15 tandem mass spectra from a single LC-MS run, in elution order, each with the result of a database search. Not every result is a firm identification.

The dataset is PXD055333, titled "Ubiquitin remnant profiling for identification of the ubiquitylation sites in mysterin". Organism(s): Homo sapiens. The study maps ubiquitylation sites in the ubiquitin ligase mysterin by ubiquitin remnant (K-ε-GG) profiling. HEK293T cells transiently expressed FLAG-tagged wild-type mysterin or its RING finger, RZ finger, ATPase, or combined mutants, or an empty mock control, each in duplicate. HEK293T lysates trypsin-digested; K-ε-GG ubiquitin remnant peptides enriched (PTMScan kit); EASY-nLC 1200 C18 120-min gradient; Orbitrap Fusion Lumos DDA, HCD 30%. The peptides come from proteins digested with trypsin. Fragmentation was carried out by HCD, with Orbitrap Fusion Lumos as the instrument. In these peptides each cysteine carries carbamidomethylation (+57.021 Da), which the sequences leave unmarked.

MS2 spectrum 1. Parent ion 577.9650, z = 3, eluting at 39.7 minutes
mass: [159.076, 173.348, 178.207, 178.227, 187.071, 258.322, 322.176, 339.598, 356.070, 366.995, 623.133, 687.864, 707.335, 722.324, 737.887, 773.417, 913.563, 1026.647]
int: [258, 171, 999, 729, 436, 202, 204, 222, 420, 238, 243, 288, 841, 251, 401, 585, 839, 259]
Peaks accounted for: y6 at 707.335 | y11++ at 737.887 | y12++ +A at 773.417 | b2 +GE at 187.071 | a2 at 159.076
Peptide call: GEALKFHK[+114.0429]PGENYK
Confidence in the match: outside chance
Competing matches: GEALK[+114.0429]FHKPGENYK - outside chance

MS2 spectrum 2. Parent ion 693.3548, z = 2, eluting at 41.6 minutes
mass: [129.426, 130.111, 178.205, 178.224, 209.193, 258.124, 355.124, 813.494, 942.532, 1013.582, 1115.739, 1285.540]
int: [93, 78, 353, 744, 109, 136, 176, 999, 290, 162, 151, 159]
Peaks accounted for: y6 at 813.494 | y7 +E at 942.532 | y8 +A at 1013.582 | b3-H2O at 355.124
Peptide call: EENAEPVSK[+114.0429]LR
Confidence in the match: probable
Modifications: a diglycine remnant of ubiquitin on K9
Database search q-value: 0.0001
Organism: Homo sapiens

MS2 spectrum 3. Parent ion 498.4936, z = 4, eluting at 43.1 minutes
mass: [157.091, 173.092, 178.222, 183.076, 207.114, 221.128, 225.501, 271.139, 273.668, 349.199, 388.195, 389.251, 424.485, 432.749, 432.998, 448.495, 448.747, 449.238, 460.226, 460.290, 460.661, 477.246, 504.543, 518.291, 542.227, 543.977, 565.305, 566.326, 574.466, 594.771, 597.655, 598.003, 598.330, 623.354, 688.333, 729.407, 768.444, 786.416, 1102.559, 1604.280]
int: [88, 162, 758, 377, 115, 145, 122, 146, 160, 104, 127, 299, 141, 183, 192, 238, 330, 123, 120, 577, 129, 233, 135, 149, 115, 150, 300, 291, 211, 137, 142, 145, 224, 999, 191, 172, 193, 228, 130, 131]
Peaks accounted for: y2 +K[+114.0429]K at 389.251 | y3 +A at 460.290 | y4 +Y at 623.354 | y5 +Y at 786.416 | b2-H2O at 183.076 | b6-H2O at 688.333 | b11-NH3++ at 594.771 | a2 at 173.092 | int YAK[+114.0429] at 477.246
Peptide call: EAETFKEQGNAYYAK[+114.0429]K
Confidence in the match: probable
Modifications: a diglycine remnant of ubiquitin on K15
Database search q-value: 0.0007
Organism: Homo sapiens

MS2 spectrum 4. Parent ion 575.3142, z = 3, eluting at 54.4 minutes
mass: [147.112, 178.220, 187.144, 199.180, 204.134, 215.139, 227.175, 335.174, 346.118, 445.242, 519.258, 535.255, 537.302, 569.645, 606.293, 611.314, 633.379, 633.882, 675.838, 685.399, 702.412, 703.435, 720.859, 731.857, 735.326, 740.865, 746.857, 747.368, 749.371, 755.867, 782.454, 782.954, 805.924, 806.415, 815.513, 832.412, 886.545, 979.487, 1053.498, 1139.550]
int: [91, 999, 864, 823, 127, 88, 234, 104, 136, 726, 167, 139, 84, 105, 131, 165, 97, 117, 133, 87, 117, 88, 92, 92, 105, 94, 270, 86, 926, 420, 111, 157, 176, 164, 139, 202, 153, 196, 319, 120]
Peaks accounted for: y1 +K at 147.112 | y7 at 702.412 | y8 +L at 815.513 | y9 +A at 886.545 | y11++ +HK[+114.0429] at 633.379 | y14++ +GQI at 782.454 | b3 +CGQ at 346.118 | y7-NH3 at 685.399 | precursor-NH3+++ at 569.645 | y11++ isotope at 633.882 | y14++ isotope at 782.954
Peptide call: CGQIHK[+114.0429]ALQGISGLK
Confidence in the match: probable
Modifications: a diglycine remnant of ubiquitin on K6
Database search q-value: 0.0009
Organism: Homo sapiens

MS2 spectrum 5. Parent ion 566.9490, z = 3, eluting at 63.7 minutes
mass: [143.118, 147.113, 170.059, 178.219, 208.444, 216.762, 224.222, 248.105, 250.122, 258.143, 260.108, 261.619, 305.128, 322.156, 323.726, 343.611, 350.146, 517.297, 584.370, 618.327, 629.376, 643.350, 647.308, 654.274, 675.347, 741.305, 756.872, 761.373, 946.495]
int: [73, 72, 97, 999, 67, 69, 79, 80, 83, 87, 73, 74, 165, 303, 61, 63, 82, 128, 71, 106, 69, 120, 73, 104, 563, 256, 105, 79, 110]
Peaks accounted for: y1 +K at 147.113 | y4 +LEQ at 517.297 | y10++ at 675.347 | y11++ +Y at 756.872 | b2 +WY at 350.146 | y2-NH3 at 258.143 | a2 at 322.156
Peptide call: WYPGCK[+114.0429]YLLEQK
Confidence in the match: probable
Modifications: a diglycine remnant of ubiquitin on K6
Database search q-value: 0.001
Organism: Homo sapiens

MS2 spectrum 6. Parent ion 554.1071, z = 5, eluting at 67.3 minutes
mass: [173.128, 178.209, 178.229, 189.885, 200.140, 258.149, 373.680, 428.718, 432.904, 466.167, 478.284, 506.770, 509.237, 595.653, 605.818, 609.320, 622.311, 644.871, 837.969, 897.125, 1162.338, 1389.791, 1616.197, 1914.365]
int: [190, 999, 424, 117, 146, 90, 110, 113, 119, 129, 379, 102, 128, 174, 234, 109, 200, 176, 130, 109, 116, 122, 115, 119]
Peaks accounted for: y7++ at 478.284 | y10++ +PVH at 644.871 | b4 at 509.237 | b5 +L at 622.311 | b7++ +PH at 428.718 | y2-NH3 at 258.149 | b11-H2O++ at 605.818
Peptide call: HELELPHLTSALHPVHPDIK[+114.0429]LQK
Confidence in the match: outside chance
Competing matches: HELELPHLTSALHPVHPDIKLQK[+114.0429] - outside chance

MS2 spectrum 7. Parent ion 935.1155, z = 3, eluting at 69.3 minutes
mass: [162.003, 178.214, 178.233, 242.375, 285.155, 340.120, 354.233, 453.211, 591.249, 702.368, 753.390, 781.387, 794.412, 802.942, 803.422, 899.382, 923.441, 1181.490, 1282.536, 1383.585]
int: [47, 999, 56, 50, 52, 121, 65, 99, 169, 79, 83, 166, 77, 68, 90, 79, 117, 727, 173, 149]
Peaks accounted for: y11 at 1181.490 | y11++ at 591.249 | y12 +T at 1282.536 | y13 +T at 1383.585 | b4 at 453.211 | b7 +TNL at 781.387 | b12-NH3++ at 702.368 | b14-NH3++ at 803.422 | a7 at 753.390 | int GLN at 285.155
Peptide call: DSHITNLK[+114.0429]GLNLTTPGESDGFCANK
Confidence in the match: probable
Modifications: a diglycine remnant of ubiquitin on K8
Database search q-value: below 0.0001
Organism: Homo sapiens

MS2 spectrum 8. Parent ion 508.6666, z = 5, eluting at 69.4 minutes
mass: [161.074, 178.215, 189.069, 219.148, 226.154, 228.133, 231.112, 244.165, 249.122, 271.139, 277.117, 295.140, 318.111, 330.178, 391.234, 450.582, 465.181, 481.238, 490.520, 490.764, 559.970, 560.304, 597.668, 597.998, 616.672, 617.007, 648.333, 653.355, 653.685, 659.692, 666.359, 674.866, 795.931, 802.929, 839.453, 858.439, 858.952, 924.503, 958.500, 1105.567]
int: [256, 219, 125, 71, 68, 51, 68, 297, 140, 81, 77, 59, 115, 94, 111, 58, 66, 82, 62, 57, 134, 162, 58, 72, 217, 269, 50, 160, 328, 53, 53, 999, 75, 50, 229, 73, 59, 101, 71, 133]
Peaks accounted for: y2 +PK at 244.165 | y3 +F at 391.234 | y11++ at 674.866 | y12++ +K[+114.0429] at 795.931 | y13++ +S at 839.453 | y13+++ at 559.970 | y14+++ +L at 597.668 | y15++ +G at 924.503 | y15+++ at 616.672 | b2 +GM at 189.069 | b3 +E at 318.111 | b4 +F at 465.181 | y2-H2O at 226.154 | y5-NH3++ at 330.178 | y11-NH3++ at 666.359 | a2 at 161.074 | int VQ at 228.133 | int EF-CO at 249.122 | int EF at 277.117 | y13+++ isotope at 560.304 | y14+++ isotope at 597.998 | y15+++ isotope at 617.007
Peptide call: GMEFVQGLSK[+114.0429]PGRPHQWVFPK
Confidence in the match: secure
Modifications: a diglycine remnant of ubiquitin on K10
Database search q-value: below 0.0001
Organism: Homo sapiens

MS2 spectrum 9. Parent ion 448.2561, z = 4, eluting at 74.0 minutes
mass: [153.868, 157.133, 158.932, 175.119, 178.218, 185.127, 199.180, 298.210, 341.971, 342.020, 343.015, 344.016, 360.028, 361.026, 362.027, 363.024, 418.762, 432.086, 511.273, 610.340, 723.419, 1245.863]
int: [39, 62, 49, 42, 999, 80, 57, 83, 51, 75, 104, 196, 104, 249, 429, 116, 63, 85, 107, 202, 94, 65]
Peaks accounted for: y1 +R at 175.119 | y4 +AQH at 511.273 | y5 +V at 610.340 | y6 +I at 723.419 | y7++ +L at 418.762
Peptide call: NK[+114.0429]GQDLLALIVAQHR
Confidence in the match: probable
Modifications: a diglycine remnant of ubiquitin on K2
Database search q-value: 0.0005
Organism: Homo sapiens

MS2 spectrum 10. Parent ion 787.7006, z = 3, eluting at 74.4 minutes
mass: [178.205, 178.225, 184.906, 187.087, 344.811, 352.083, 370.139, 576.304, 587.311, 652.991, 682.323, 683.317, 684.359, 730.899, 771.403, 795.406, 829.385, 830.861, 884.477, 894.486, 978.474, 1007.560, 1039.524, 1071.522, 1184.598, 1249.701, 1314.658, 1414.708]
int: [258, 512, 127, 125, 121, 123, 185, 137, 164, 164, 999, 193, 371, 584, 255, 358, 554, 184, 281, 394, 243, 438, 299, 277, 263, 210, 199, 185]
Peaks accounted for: y6 at 682.323 | y7 +F at 829.385 | y8 +K[+114.0429] at 1071.522 | y9 +L at 1184.598 | y11 +TE at 1414.708 | y16++ at 978.474
Peptide call: SGSSSPDSEITELK[+114.0429]FPSINHD
Confidence in the match: probable
Modifications: a diglycine remnant of ubiquitin on K14
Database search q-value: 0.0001
Organism: Homo sapiens

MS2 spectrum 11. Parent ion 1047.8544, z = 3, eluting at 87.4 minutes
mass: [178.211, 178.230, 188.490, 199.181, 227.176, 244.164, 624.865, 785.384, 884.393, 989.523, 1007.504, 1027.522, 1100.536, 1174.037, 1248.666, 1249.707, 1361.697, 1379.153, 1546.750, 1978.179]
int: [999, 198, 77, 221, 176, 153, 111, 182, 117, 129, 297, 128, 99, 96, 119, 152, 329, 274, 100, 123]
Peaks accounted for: y2 +PK at 244.164 | y6 at 785.384 | y7 +K[+114.0429] at 1027.522 | y16++ at 1007.504 | y17++ +W at 1100.536 | y22++ at 1379.153 | b2 +IL at 227.176 | a2 at 199.181
Peptide call: ILGTPTEETWPGILSNEEFK[+114.0429]TYNYPK
Confidence in the match: probable
Modifications: a diglycine remnant of ubiquitin on K20
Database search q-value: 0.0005
Organism: Homo sapiens

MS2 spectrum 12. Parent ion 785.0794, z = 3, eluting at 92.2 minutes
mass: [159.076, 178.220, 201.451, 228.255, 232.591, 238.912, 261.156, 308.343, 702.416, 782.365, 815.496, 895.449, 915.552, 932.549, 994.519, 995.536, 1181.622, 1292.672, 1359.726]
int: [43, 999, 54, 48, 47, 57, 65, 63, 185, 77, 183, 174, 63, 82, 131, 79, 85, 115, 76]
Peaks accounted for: y2 +NK at 261.156 | y6 at 702.416 | y7 +I at 815.496 | y13 at 1359.726 | b5 at 782.365 | b6 +L at 895.449 | b7 +V at 994.519
Peptide call: FK[+114.0429]NMFLVGEGDSVITQVLNK
Confidence in the match: probable
Modifications: a diglycine remnant of ubiquitin on K2
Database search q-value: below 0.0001
Organism: Homo sapiens

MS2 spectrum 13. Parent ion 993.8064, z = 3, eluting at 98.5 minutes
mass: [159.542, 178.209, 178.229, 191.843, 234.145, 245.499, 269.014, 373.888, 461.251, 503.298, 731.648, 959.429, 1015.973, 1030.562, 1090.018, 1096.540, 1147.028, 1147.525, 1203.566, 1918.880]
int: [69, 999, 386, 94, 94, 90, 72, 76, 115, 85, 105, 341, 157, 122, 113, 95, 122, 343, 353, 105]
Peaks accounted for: y2 +SK at 234.145 | y17++ at 959.429 | y18++ +L at 1015.973 | y20++ +DF at 1147.028 | y21++ +L at 1203.566 | int AFK[+114.0429] at 461.251 | int FK[+114.0429]L at 503.298
Peptide call: [+42.0106]-AAFK[+114.0429]LDFLPEMMVDHCSLNSSPVSK
Confidence in the match: uncertain

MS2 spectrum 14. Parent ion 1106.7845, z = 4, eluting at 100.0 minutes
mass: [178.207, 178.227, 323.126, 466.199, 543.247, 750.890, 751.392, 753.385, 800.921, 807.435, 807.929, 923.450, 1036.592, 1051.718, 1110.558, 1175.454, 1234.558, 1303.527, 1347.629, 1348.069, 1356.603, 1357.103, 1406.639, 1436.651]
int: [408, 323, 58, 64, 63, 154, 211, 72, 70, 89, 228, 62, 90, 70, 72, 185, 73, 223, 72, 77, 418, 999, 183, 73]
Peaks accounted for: y8 at 1175.454 | y9 +Q at 1303.527 | y18++ at 1234.558 | y20++ +PF at 1356.603 | b14++ at 750.890 | b15++ +I at 807.435 | y4-H2O at 543.247 | b14++ isotope at 751.392 | y20++ isotope at 1357.103
Peptide call: NPTDKPVIGISTYNIVPFEAGQYFNK[+114.0429]IQCFCFEEQR
Confidence in the match: uncertain

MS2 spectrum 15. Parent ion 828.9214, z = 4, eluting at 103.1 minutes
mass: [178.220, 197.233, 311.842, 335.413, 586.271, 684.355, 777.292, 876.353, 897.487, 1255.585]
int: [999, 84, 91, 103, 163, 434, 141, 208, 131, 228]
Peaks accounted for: y6 at 684.355 | y11 at 1255.585 | b7 at 777.292 | b8 +V at 876.353
Peptide call: SQGCSEQVLTVLK[+114.0429]TVSLLDENNVSSYLSK
Confidence in the match: uncertain